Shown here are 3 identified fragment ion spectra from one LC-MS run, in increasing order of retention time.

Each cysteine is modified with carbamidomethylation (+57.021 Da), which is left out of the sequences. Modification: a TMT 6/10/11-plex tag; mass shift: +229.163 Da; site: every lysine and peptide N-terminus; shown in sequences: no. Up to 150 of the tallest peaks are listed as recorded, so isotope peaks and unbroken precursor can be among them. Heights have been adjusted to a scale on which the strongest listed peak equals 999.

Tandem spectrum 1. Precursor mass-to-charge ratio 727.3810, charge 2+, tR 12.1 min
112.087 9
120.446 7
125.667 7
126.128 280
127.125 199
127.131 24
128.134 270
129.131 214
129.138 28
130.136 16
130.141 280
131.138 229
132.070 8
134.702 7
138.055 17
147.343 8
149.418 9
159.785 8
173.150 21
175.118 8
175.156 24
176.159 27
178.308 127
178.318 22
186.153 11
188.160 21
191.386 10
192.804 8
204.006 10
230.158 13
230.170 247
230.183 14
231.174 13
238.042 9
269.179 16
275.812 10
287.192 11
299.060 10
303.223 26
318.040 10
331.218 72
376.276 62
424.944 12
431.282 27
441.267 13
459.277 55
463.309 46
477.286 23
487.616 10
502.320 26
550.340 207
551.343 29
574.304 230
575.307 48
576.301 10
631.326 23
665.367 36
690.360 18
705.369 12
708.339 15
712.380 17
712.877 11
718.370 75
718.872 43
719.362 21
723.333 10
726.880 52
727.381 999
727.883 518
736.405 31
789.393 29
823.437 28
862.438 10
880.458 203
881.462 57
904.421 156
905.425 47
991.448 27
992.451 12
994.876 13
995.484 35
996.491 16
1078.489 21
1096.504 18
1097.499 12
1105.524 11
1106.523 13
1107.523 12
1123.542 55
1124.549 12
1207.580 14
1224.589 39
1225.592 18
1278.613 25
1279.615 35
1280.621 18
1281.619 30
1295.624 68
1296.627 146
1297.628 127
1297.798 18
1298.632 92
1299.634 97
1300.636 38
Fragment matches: 376.276 = y1+ +K; 463.309 = y2+ +S; 550.340 = y3+ +S; 665.367 = y4+ +D; 736.405 = y5+ +A; 823.437 = y6+ +S; 880.458 = y7+ +G; 995.484 = y8+ +N[Deamidated]; 1123.542 = y9+ +Q; 331.218 = b1+ +T; 459.277 = b2+ +Q; 574.304 = b3+ +N[Deamidated]; 631.326 = b4+ +G; 789.393 = b6+ +SA; 904.421 = b7+ +D; 991.448 = b8+ +S; 1078.489 = b9+ +S; 1105.524 = y9-H2O+; 1106.523 = y9-NH3+; 441.267 = b2-H2O+; 303.223 = a1+; 431.282 = a2+; 727.381 = precursor++; 230.170 = intact tag; 126.128 = tag reporter; 127.125 = tag reporter; 127.131 = tag reporter; 128.134 = tag reporter; 129.131 = tag reporter; 129.138 = tag reporter; 130.136 = tag reporter; 130.141 = tag reporter; 131.138 = tag reporter; 231.174 = intact tag isotope; 551.343 = y3+ isotope; 575.307 = b3+ isotope; 727.883 = precursor++ isotope; 881.462 = y7+ isotope; 905.425 = b7+ isotope; 992.451 = b8+ isotope; 996.491 = y8+ isotope; 1107.523 = y9-NH3+ isotope; 1124.549 = y9+ isotope
Matches:
* TQN[Deamidated]GSADSSK	0.99
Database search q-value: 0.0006
Precursor neutral mass: 1452.747 Da

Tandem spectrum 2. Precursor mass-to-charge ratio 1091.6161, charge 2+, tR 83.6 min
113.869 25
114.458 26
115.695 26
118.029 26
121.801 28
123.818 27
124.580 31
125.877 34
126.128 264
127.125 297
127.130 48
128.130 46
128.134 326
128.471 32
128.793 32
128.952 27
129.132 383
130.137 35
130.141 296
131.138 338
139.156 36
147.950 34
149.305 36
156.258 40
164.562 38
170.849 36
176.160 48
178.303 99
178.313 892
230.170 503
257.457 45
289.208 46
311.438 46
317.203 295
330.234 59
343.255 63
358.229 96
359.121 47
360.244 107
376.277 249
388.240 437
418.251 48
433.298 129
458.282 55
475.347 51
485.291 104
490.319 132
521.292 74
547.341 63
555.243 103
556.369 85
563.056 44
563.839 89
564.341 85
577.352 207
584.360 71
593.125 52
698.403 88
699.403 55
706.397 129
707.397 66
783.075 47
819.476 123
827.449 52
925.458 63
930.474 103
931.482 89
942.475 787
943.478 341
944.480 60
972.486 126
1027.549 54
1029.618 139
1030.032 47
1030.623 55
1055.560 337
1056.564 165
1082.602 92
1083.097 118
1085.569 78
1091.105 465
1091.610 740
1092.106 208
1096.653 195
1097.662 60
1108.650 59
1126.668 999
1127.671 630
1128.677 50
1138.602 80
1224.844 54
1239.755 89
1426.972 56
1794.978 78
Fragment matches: 376.277 = y1+ +K; 433.298 = y2+ +G; 490.319 = y3+ +G; 577.352 = y4+ +S; 706.397 = y5+ +E; 819.476 = y6+ +L; 1029.618 = y8+ +PL; 1126.668 = y9+ +P; 563.839 = y9++; 1239.755 = y10+ +I; 317.203 = b1+ +S; 388.240 = b2+ +A; 485.291 = b3+ +P; 584.360 = b4+ +V; 698.403 = b5+ +N; 827.449 = b6+ +E; 942.475 = b7+ +D; 1055.560 = b8+ +I; 1108.650 = y9-H2O+; 289.208 = a1+; 360.244 = a2+; 556.369 = a4+; 1082.602 = precursor-NH3++; 359.121 = internal NED; 555.243 = internal PVNED; 230.170 = intact tag; 126.128 = tag reporter; 127.125 = tag reporter; 127.130 = tag reporter; 128.130 = tag reporter; 128.134 = tag reporter; 129.132 = tag reporter; 130.137 = tag reporter; 130.141 = tag reporter; 131.138 = tag reporter; 564.341 = y9++ isotope; 699.403 = b5+ isotope; 707.397 = y5+ isotope; 943.478 = b7+ isotope; 944.480 = b7+ 2nd isotope; 1030.623 = y8+ isotope; 1056.564 = b8+ isotope; 1083.097 = precursor-NH3++ isotope; 1127.671 = y9+ isotope; 1128.677 = y9+ 2nd isotope
Matches:
* SAPVNEDIPPLLESGGK isolated at M+1	0.99
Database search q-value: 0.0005
Precursor neutral mass: 2181.218 Da (M+1 peak)

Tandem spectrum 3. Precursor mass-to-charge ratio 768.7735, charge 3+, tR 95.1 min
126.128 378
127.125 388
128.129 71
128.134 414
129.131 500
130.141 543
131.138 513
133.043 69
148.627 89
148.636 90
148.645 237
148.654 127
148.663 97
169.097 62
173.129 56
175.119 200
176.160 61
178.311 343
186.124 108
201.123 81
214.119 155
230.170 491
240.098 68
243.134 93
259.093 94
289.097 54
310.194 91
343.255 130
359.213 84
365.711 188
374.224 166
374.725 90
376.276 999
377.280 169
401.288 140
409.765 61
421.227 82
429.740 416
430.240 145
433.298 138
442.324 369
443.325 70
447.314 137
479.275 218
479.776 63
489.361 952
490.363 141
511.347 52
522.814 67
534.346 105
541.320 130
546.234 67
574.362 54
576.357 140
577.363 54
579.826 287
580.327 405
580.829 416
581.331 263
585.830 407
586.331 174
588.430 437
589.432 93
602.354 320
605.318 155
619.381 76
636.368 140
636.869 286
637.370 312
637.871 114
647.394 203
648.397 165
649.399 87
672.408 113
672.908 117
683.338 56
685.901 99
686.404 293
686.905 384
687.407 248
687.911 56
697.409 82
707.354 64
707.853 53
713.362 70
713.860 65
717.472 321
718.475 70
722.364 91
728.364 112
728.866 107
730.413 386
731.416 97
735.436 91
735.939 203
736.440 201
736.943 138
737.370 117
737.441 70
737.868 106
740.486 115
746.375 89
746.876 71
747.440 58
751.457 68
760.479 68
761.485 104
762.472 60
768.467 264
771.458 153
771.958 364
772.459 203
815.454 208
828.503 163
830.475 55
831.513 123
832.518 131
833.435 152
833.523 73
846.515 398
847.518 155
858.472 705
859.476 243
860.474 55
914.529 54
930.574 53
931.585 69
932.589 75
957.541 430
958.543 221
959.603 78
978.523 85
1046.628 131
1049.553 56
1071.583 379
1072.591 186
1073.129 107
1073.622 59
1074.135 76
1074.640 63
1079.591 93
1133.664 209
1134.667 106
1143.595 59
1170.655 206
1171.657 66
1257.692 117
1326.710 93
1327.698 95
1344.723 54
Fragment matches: 376.276 = y1+ +K; 489.361 = y2+ +I; 588.430 = y3+ +V; 717.472 = y4+ +E; 846.515 = y5+ +E; 959.603 = y6+ +L; 1046.628 = y7+ +S; 1133.664 = y8+ +S; 343.255 = b1+ +I; 442.324 = b2+ +V; 602.354 = b3+ +C; 730.413 = b4+ +Q; 858.472 = b5+ +Q; 957.541 = b6+ +V; 1071.583 = b7+ +N; 1170.655 = b8+ +V; 1257.692 = b9+ +S; 1344.723 = b10+ +S; 828.503 = y5-H2O+; 1326.710 = b10-H2O+; 1327.698 = b10-NH3+; 574.362 = a3+; 830.475 = a5+; 133.043 = immonium C(cam); 230.170 = intact tag; 126.128 = tag reporter; 127.125 = tag reporter; 128.129 = tag reporter; 128.134 = tag reporter; 129.131 = tag reporter; 130.141 = tag reporter; 131.138 = tag reporter; 377.280 = y1+ isotope; 443.325 = b2+ isotope; 490.363 = y2+ isotope; 589.432 = y3+ isotope; 718.475 = y4+ isotope; 731.416 = b4+ isotope; 847.518 = y5+ isotope; 859.476 = b5+ isotope; 860.474 = b5+ 2nd isotope; 958.543 = b6+ isotope; 1072.591 = b7+ isotope; 1134.667 = y8+ isotope; 1171.657 = b8+ isotope
Matches:
* IVCQQVNVSSLEEVIK isolated at M+1	0.99
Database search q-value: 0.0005
Precursor neutral mass: 2303.299 Da (M+1 peak)

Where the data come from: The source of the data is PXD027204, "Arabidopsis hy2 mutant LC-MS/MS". Species sampled: Arabidopsis thaliana. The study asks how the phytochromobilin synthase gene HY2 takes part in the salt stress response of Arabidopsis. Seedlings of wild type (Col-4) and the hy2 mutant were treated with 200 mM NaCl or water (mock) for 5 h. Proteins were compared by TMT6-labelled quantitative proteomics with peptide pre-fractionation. Conditions of this sample: strain: Col-4; material: seedlings; genotype: wild type; medium: half-strength Murashige and Skoog, 1% sucrose, agar; fraction: 5. Cleavage enzyme: trypsin. Acquisition details: instrument Orbitrap Fusion Lumos, fragmentation HCD.